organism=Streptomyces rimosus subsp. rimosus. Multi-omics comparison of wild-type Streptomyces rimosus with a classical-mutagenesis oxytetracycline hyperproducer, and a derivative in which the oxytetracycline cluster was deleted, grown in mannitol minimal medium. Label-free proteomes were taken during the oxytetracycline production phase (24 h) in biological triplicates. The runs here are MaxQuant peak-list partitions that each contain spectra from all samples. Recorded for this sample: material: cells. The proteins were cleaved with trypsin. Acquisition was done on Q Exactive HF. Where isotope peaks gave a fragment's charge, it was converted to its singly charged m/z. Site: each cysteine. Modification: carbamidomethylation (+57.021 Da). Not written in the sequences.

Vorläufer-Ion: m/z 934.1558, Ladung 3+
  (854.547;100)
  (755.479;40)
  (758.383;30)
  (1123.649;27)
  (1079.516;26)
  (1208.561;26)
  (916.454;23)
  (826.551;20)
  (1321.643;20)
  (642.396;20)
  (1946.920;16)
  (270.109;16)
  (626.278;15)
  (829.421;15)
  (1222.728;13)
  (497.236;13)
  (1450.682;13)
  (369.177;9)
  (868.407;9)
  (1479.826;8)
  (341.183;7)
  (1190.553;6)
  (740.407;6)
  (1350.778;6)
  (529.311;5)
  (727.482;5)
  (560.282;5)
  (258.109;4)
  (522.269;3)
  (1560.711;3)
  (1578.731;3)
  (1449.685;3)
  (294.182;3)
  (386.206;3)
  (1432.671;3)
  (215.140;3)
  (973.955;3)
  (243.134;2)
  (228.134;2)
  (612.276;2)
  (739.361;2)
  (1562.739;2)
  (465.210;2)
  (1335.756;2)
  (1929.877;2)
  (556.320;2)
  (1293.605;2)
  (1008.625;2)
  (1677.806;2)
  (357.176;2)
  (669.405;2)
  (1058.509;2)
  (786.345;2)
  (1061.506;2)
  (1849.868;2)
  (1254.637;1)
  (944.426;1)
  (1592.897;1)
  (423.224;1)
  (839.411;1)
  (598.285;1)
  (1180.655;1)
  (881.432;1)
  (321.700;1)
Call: RTVTAIIVPGDVQELEYSAPTHEFK 99%
Modifications: none; Chemical formula: C126H198N32O40; Cleavages seen: 18 of 24; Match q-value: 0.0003; Neutral mass: 2799.446 Da
Interpreted peaks:
  215.140 internal EL-CO
  228.134 internal VQ
  243.134 internal EL
  258.109 internal QE
  270.109 internal PGD
  294.182 y2+
  321.700 b6++
  357.176 internal VQE
  369.177 internal VPGD
  423.224 y3+
  465.210 internal PTHE
  497.236 internal PGDVQ
  529.311 b5+
  560.282 y4+
  612.276 internal PTHEF
  626.278 internal PGDVQE
  642.396 b6+
  727.482 a7+
  740.407 b14++
  755.479 b7+
  758.383 y6+
  826.551 a8+
  829.421 y7+
  839.411 y14++
  854.547 b8+
  916.454 y8+
  973.955 y17++
  1008.625 b10+
  1061.506 y9-H2O+
  1079.516 y9+
  1123.649 b11+
  1190.553 y10-H2O+
  1208.561 y10+
  1222.728 b12+
  1321.643 y11+
  1350.778 b13+
  1432.671 y12-H2O+
  1450.682 y12+
  1479.826 b14+
  1578.731 y13+
  1592.897 b15+
  1677.806 y14+
  1849.868 y16+
  1929.877 y17-NH3+
  1946.920 y17+